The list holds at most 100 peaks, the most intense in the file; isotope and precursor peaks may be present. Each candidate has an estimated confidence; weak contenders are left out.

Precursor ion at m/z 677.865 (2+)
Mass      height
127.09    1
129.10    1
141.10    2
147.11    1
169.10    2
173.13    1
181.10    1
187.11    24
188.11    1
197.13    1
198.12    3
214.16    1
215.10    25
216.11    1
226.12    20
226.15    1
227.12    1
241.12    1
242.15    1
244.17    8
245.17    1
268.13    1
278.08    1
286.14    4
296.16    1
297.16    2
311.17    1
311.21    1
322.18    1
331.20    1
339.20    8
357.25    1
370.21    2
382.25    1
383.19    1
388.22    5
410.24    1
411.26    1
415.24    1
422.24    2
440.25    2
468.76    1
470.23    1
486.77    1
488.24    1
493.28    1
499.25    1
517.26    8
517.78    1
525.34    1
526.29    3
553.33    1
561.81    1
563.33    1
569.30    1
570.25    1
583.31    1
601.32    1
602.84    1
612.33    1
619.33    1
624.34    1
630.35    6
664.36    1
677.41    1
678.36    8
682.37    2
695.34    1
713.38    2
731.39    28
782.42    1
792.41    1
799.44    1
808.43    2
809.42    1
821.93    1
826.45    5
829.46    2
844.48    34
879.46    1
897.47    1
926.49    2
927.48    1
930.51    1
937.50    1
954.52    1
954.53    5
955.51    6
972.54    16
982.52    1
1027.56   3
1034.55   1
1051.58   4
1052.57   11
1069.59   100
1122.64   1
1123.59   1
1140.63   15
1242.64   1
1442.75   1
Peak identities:
- y1, 147.11
- y2, 244.17
- y3, 331.20
- y4, 388.22
- y5, 517.26
- y6, 630.35
- y7, 731.39
- y8, 844.48
- y9, 972.54
- y9^2, 486.77
- y10, 1069.59
- y11, 1140.63
- b2, 215.10
- b3, 286.14
- b4, 383.19
- b6, 624.34
- y1-18, 129.10
- y2-18, 226.15
- y4-18, 370.21
- y5-18, 499.25
- y7-18, 713.38
- y9-18, 954.53
- y9-17, 955.51
- y10-18, 1051.58
- y10-17, 1052.57
- y10-18^2, 526.29
- y11-17, 1123.59
- y11-18^2, 561.81
- b3-18, 268.13
- a2, 187.11
- AP-28 internal, 141.10
- AP internal, 169.10
- PQ-28 internal, 198.12
- QI-28 internal, 214.16
- PQ internal, 226.12
- QI internal, 242.15
- APQ internal, 297.16
- PQI internal, 339.20
- APQI internal, 410.24
- PQIT internal, 440.25
- PQITI internal, 553.33
- PQITIE internal, 682.37
- a2 isotope, 188.11
- b2 isotope, 216.11
- PQ internal isotope, 227.12
- y2 isotope, 245.17
Matches:
1) DVAPQITIEGSPK	0.99
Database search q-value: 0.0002 | Protein match: Hemolin (LOC113500009, A0A7E5W7H7) | Location: 415-427 | Protein's organism: Trichoplusia ni | Observed mass: 1353.715 Da

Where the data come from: The study's record names Spodoptera frugiperda and Trichoplusia ni. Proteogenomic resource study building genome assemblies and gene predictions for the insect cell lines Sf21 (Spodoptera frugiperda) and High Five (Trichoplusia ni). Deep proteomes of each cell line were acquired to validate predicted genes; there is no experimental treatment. Experimental condition: strain: High Five; material: cells; extract: tryptic peptides, high pH reversed-phase prefractionated; method: MaxQuant Andromeda peak list, HCD FTMS. Digestion of the proteins employed trypsin. Note that fragments of known charge are reported as if singly charged.